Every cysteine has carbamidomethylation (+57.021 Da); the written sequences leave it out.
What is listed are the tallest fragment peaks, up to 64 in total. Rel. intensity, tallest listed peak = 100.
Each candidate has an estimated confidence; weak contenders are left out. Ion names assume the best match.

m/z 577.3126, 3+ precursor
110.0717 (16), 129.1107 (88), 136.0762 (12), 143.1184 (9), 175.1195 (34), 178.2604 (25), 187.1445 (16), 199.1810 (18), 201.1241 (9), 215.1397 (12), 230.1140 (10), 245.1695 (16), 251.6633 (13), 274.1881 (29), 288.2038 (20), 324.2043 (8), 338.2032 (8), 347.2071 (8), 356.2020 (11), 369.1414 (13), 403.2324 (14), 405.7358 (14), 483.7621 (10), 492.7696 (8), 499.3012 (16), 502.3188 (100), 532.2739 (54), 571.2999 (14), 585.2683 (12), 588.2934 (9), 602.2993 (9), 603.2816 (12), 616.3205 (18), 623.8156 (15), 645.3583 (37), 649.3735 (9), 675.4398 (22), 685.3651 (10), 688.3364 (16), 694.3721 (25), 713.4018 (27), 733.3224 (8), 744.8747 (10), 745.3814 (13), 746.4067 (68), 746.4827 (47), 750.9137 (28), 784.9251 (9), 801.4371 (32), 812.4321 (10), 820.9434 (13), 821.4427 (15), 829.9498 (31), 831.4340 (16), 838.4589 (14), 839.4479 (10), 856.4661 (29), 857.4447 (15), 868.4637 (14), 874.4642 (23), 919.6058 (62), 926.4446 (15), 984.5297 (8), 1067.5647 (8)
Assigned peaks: {"immonium Y": 136.0762, "y1": 175.1195, "internal TL-CO": 187.1445, "internal TL": 215.1397, "b3": 230.1140, "y2": 274.1881, "b7-H2O^2+": 338.2032, "b7^2+": 347.2071, "y3": 403.2324, "b9-H2O^2+": 483.7621, "b9^2+": 492.7696, "b5": 499.3012, "y4": 532.2739, "y10^2+": 616.3205, "y5": 645.3583, "y11-H2O^2+": 685.3651, "y11^2+": 694.3721, "y6": 746.4067, "y12^2+": 750.9137, "y13^2+": 801.4371, "y14-H2O^2+": 820.9434, "y14-NH3^2+": 821.4427, "y14^2+": 829.9498, "b8-H2O": 838.4589, "b8-NH3": 839.4479, "b8": 856.4661, "y7-NH3": 857.4447, "y7": 874.4642, "b9": 984.5297, "b10-H2O": 1067.5647}
Likeliest peptide: AGTLRPPYQTIEEVR (prob. 0.99)
Precursor mass error: +0.1 ppm
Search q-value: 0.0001
From protein: Probable acetyltransferase protein (RHE_CH02834, Q2K6D4)
Position in protein: 43-57
Measured neutral mass: 1728.916 Da
Order not fixed by the main ion series: none

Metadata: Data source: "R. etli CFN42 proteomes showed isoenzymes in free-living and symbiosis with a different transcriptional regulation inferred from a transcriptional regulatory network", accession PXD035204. The specimen is from Rhizobium etli CFN 42. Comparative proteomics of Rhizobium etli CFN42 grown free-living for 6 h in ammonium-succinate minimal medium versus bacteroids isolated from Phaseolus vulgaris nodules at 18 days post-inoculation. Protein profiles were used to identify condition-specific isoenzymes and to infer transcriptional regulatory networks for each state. Recorded for this sample: strain: CFN42; material: free-living cells; setting: free-living culture; time: 6 h growth; medium: minimal medium with ammonium chloride and succinate. The digest was prepared with trypsin. How were the spectra acquired? On LTQ, using HCD.